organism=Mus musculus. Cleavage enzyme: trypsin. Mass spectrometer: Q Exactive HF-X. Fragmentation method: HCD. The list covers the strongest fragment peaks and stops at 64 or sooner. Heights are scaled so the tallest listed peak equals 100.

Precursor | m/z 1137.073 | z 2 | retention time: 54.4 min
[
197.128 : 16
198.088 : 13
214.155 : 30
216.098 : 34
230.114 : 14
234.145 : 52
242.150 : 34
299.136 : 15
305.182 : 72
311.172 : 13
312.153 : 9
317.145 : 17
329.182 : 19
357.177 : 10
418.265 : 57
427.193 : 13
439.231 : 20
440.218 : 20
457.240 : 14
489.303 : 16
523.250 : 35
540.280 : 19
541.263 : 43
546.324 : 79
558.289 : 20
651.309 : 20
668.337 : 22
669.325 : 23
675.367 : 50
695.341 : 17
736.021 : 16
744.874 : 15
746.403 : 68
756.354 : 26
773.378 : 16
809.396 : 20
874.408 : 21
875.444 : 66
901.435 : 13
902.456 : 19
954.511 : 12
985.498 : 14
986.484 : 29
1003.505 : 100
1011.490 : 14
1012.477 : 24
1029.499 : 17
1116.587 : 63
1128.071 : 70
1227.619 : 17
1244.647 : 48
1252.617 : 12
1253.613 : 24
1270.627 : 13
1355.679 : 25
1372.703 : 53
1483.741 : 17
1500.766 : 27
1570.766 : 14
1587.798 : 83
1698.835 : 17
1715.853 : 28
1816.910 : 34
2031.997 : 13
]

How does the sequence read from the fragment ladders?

The precursor, m/z 1137.073 with charge state 2+, has neutral mass 2272.131 Da.

y-ion ladder, read starting at the C-terminus, from H2O plus a proton (19.018):
y2 234.145: +215.127 = perhaps K + S (order unknown)
y3 305.182: +71.037 = A
y4 418.265: +113.083 = L/I
y5 489.303: +71.038 = A
y6 546.324: +57.021 = G
y7 675.367: +129.043 = E
y8 746.403: +71.036 = A
y9 875.444: +129.041 = E
y10 1003.505: +128.061 = Q
y11 1116.587: +113.082 = L/I
y12 1244.647: +128.060 = Q
y13 1372.703: +128.056 = Q
y14 1500.766: +128.063 = Q
y15 1587.798: +87.032 = S
y16 1715.853: +128.055 = Q
y17 1816.910: +101.057 = T
y19 2031.997: +215.087 = perhaps N + T, or Q + S (order unknown)
MH+ minus the last y ion: 241.14 = perhaps L/I + Q (order unknown)

b ladder (N-terminus first), start = proton (1.007):
b2 242.150: +241.143 = perhaps L/I + Q (order unknown)
b3 329.182: +87.032 = S
b4 457.240: +128.058 = Q
b5 558.289: +101.049 = T
b7 773.378: +215.089 = perhaps N + T, or Q + S (order unknown)
b8 901.435: +128.057 = Q
b9 1029.499: +128.064 = Q
b11 1270.627: +241.128 = perhaps L/I + Q (order unknown)

Together the steps give <gap 241.143>SQTQSQQQLQEAEGALA<gap 215.127>, with each open stretch written as its mass. L = Leu or Ile.

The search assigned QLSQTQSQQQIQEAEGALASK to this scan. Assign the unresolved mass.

241.143 = QL (calculated 241.143)
215.127 = SK (calculated 215.127)
The peptide's calculated mass is 2272.130 Da.

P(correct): 0.99
Fragment assignments: 1003.51 = y10, 1587.80 = y15, 546.32 = y6, 305.18 = y3, 1128.07 = prec-H2O^2, 746.40 = y8, 875.44 = y9, 1116.59 = y11, 418.27 = y4, 1372.70 = y13, 234.15 = y2, 675.37 = y7, 1244.65 = y12, 541.26 = b5-NH3, 1816.91 = y17, 216.10 = SQ internal, 242.15 = b2, 214.16 = a2, 986.48 = y10-NH3, 1715.85 = y16, 1500.77 = y14, 756.35 = b7-NH3, 1355.68 = y13-NH3, 1253.61 = b11-NH3, 1012.48 = b9-NH3, 669.33 = b6-NH3, 668.34 = b6-H2O, 439.23 = b4-H2O, 558.29 = b5, 440.22 = b4-NH3, 329.18 = b3, 540.28 = b5-H2O, 1227.62 = y12-NH3, 1029.50 = b9, 1698.84 = y16-NH3, 1483.74 = y14-NH3, 317.15 = SQT internal, 773.38 = b7, 489.30 = y5, 299.14 = SQT-H2O internal, 1011.49 = b9-H2O, 1570.77 = y15-NH3, 457.24 = b4, 985.50 = y10-H2O, 230.11 = QT internal, 311.17 = b3-H2O, 198.09 = SQ-H2O internal, 901.44 = b8, 1270.63 = b11, 2032.00 = y19, 1252.62 = b11-H2O, 312.15 = b3-NH3